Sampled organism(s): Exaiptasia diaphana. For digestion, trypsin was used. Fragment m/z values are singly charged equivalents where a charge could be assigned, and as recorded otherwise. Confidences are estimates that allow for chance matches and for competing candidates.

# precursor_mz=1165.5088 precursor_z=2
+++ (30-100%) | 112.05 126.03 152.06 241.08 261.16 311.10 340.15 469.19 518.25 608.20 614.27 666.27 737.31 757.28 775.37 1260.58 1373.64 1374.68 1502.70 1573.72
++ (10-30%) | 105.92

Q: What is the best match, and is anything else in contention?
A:
* [Gln->pyro-Glu]-QVEEQC[Carbamidomethyl]AELEDQLQEEQNK: near certain

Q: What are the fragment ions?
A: 1260.58 (y10), 757.28 (b6), 1373.64 (y11), 1573.72 (y13), 1502.70 (y12), 469.19 (b4), 261.16 (y2), 775.37 (y6), 340.15 (b3), 518.25 (y4)